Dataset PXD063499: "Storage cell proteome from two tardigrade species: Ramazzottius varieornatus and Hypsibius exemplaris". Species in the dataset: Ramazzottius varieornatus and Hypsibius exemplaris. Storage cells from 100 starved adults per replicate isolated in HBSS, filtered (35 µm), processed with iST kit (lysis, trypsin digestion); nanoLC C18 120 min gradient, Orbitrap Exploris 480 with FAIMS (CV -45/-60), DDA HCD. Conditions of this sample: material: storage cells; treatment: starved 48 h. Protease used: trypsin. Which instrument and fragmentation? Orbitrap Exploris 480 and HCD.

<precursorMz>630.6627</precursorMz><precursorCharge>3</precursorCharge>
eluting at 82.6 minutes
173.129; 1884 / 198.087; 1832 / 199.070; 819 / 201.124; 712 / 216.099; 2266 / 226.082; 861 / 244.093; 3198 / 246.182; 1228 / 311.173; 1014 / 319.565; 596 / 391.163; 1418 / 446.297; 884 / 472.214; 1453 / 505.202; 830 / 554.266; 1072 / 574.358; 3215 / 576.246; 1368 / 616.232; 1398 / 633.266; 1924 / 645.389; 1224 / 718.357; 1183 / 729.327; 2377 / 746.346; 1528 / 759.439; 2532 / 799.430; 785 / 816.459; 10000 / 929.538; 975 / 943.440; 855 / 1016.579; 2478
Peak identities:
mz,ion
173.129,y3++
201.124,internal-SI
216.099,a2+
226.082,b2-H2O+
244.093,b2+
246.182,y2+
391.163,b3+
446.297,y4+
505.202,b4+
574.358,y6+
576.246,b5+
616.232,b6-NH3+
633.266,b6+
645.389,y7+
718.357,a7+
729.327,b7-NH3+
746.346,b7+
759.439,y8+
799.430,y9-NH3+
816.459,y9+
929.538,y10+
943.440,b9-H2O+
1016.579,y11+
Putative peptide: NEFNAGIQSIGNAGATVVK, confident
Calculated monoisotopic mass: 1888.9643 Da | Precursor mass error: +1.0 ppm | Intensity explained: 87% | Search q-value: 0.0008 | From protein: Uncharacterized protein (RvY_14933, A0A1D1VUR3) | Location: 52-70 | Organism: Ramazzottius varieornatus | Termini: one end was not made by the enzyme